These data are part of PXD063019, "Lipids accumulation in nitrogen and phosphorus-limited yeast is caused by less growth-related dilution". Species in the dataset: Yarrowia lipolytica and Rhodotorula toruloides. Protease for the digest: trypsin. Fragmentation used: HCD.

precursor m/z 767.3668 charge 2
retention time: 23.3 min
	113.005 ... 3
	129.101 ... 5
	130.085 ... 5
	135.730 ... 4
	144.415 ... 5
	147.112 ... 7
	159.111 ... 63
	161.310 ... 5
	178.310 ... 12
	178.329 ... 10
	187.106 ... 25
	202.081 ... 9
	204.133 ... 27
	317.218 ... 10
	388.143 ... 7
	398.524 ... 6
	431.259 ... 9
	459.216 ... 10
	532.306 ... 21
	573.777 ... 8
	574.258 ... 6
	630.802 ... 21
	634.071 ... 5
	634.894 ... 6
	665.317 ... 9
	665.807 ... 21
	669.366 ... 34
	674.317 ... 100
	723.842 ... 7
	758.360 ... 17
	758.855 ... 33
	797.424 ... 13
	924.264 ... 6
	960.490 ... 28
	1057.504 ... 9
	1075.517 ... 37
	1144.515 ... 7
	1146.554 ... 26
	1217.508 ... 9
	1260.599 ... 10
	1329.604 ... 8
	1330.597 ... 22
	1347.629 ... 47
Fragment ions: y1 = 147.112 | y2 = 204.133 | y3 = 317.218 | y4 = 431.259 | y5 = 532.306 | y6 = 669.366 | y7 = 797.424 | y8 = 960.490 | y9 = 1075.517 | y10 = 1146.554 | y10²⁺ = 573.777 | y11 = 1260.599 | y11²⁺ = 630.802 | y12 = 1347.629 | y12²⁺ = 674.317 | y13²⁺ = 723.842 | b2 = 187.106 | b5 = 459.216 | b11 = 1217.508 | b12 = 1330.597 | b12²⁺ = 665.807 | y1-H2O = 129.101 | y1-NH3 = 130.085 | y9-H2O = 1057.504 | y12-H2O = 1329.604 | y12-H2O²⁺ = 665.317 | a2 = 159.111 | prec-H2O²⁺ = 758.360 | prec-NH3²⁺ = 758.855 | internal SN = 202.081 | internal SNAD = 388.143
Proposed peptide: SVSNADYQHTNLGK [99%]
Calculated mass: 1532.7219 Da
Precursor mass error: -1.9 ppm
Intensity explained: 90%
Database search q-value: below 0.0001
Neutral mass: 1532.719 Da
Cleavage: one end was not made by the enzyme